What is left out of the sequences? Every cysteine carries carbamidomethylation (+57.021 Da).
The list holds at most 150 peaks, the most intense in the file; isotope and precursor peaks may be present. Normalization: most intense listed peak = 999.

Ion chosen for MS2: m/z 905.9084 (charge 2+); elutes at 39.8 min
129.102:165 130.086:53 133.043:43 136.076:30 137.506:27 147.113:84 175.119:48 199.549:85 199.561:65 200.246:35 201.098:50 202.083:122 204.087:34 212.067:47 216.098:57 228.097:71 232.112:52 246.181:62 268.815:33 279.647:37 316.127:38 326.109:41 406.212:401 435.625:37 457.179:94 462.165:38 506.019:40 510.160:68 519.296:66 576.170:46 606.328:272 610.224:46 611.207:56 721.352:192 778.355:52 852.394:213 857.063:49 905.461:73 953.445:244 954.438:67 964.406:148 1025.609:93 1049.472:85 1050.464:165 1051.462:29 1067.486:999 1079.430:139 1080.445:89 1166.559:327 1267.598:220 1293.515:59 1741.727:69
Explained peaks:
- y1-H2O, 129.10
- y1-NH3, 130.09
- C(cam) immonium, 133.04
- y1, 147.11
- b2, 202.08
- int(NT), 216.10
- y2, 246.18
- b3, 316.13
- y3, 406.21
- int(NNNN), 457.18
- int(NTMD), 462.17
- y4, 519.30
- y5, 606.33
- y6, 721.35
- y7, 852.39
- y8, 953.45
- y9-H2O, 1049.47
- y9-NH3, 1050.46
- y9-NH3 isotope, 1051.46
- y9, 1067.49
- y10, 1166.56
- y11, 1267.60
Candidates:
- SNNNNTVNTMDSLCVK: confident
Mods: only the fixed ones | Mass error: +2.0 ppm | Intensity explained: 69% | Cleavages seen: 13 of 15 | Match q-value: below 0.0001 | Species: Schistosoma mansoni | Neutral mass: 1809.802 Da | Residues the ladder does not order: S1-N2

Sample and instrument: Organism: Schistosoma mansoni. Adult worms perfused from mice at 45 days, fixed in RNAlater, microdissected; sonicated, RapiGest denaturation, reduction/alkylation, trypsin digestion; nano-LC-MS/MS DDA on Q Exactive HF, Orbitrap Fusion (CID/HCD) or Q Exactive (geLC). Conditions of this sample: material: esophageal fragment; time: adult, 45 days after mouse infection. The protease used was trypsin.